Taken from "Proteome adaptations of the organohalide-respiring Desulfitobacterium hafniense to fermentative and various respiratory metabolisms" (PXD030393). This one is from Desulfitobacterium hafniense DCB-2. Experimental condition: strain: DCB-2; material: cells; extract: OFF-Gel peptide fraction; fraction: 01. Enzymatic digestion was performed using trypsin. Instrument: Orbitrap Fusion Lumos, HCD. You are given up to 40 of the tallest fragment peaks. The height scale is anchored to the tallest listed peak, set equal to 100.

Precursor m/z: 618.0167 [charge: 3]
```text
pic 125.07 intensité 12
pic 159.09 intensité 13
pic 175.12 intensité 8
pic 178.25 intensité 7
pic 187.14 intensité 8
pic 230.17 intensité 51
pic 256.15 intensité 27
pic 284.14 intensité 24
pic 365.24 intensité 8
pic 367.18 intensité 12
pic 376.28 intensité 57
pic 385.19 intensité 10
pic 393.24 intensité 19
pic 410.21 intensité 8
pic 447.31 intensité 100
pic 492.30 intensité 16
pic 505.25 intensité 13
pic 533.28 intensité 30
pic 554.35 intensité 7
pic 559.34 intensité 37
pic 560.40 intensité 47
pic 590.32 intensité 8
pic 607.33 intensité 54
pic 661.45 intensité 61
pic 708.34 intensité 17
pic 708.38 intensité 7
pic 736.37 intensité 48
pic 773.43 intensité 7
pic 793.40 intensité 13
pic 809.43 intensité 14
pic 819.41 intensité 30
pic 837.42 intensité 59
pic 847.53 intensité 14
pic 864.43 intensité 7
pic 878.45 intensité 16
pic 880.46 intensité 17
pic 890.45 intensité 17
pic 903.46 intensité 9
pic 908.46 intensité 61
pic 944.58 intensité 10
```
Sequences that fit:
1. [TMT6plex]-YVDETAPWTLAK[TMT6plex] 99%
Modifications: a TMT 6/10/11-plex tag on the N-terminus and a TMT 6/10/11-plex tag on K12
Molecular formula: C81[13C]8H136N16[15N]2O24
Calculated monoisotopic mass: 1851.0184 Da
Share of listed intensity explained: 79%
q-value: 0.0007
Observed mass: 1851.028 Da
Fragment assignments:
447.31 → y2
661.45 → y4
908.46 → b6
837.42 → b5
376.28 → y1
607.33 → b3
230.17 → cleaved tag
736.37 → b4
560.40 → y3
819.41 → b5-18
256.15 → int PW-28
284.14 → int PW
393.24 → b1
890.45 → b6-18
880.46 → a6
492.30 → b2
809.43 → a5
847.53 → y5
159.09 → Imm-W
367.18 → int PWT-18
944.58 → y6
385.19 → int PWT
365.24 → a1
708.38 → a4